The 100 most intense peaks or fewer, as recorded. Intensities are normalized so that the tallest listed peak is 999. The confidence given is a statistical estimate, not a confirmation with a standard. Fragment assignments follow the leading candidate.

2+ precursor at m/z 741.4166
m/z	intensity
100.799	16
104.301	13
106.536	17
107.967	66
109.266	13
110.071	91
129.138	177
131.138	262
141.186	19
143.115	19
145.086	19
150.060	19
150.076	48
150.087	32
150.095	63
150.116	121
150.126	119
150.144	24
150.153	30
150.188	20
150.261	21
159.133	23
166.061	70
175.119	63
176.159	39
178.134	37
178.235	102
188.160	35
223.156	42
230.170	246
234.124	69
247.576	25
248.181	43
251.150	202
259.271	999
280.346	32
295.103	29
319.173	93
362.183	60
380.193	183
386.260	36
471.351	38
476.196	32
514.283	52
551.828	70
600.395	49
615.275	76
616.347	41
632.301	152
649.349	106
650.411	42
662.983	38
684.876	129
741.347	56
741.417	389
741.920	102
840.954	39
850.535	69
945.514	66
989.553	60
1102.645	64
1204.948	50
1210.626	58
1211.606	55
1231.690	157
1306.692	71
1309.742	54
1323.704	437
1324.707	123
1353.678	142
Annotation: 741.417 -> precursor^2+; 131.138 -> reporter ion; 230.170 -> whole tag; 251.150 -> b2; 380.193 -> b3; 129.138 -> reporter ion; 1231.690 -> y9; 632.301 -> y6; 684.876 -> y10^2+; 741.920 -> precursor^2+ isotope; 319.173 -> y3; 110.071 -> imm(H); 615.275 -> y6-NH3; 551.828 -> y8^2+; 850.535 -> b5; 1102.645 -> y8; 175.119 -> y1; 362.183 -> b3-H2O; 989.553 -> y7; 600.395 -> int. ELK(tmt); 223.156 -> a2; 616.347 -> y9^2+
Assignment: LHELK(tmt)PSEGSR, probability 0.99
Explained intensity: 43%; Bonds covered: 7 of 10; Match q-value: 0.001; Protein's organism: Bacillus subtilis; Order not fixed by the main ion series: P6-E8, G9-S10

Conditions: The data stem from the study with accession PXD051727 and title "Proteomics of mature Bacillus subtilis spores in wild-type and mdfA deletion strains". Taxon: Bacillus subtilis PY79. Experimental condition: strain: PY79; material: mature spores; extract: high pH reversed-phase peptide fraction; fraction: 2. Digest: trypsin. Measurements were performed with Orbitrap Fusion as the instrument.